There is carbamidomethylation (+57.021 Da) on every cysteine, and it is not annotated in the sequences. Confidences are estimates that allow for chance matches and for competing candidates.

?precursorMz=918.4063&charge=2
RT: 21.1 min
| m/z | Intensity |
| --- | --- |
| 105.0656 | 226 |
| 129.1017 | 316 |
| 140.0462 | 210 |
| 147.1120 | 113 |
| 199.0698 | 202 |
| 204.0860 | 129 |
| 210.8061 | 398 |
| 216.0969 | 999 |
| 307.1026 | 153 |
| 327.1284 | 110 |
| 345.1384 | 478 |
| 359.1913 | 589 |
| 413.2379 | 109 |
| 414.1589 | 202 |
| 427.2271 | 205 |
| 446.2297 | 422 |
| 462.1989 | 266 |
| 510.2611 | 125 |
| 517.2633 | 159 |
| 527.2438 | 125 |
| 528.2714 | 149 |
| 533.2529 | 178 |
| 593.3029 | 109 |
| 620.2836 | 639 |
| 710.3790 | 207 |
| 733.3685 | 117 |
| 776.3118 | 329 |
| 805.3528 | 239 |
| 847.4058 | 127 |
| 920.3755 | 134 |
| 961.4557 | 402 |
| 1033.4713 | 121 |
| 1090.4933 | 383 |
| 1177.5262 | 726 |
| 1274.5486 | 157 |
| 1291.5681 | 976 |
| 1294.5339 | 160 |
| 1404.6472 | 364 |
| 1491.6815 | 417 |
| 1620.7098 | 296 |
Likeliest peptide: SQESLNSENNLSSSPDK (confidence 90%)
Modified residues: none
Monoisotopic mass: 1834.8181 Da
Precursor error: -10.9 ppm
Matched intensity: 65%
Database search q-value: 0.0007
Protein: Ribosome-binding protein 1-like (LOC116301044, A0A6P8IH09)
Position in protein: 1005-1021
Observed mass: 1834.798 Da
Stretches of unproven order: S1-Q2, P15-D16
Labelled peaks:
b2 216.0969
y12 1291.5681
y11 1177.5262
y6 620.2836
y3 359.1913
b3 345.1384
y14 1491.6815
y9 961.4557
y10 1090.4933
y13 1404.6472
y1-H2O 129.1017
b4-H2O 414.1589
b2-NH3 199.0698
y5 533.2529
y12-NH3 1274.5486
y8 847.4058
b5-H2O 527.2438
y7 733.3685
y1 147.1120
b3-H2O 327.1284

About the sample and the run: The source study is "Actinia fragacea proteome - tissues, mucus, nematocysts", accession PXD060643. The sample was sourced from Actinia fragacea. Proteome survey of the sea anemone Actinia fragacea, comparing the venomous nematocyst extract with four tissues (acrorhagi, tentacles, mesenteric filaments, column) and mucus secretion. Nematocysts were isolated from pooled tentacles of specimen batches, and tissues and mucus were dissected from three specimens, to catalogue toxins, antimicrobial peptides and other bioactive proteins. Protease used: trypsin. The instrument in this experiment was Q Exactive HF; ions were fragmented by HCD.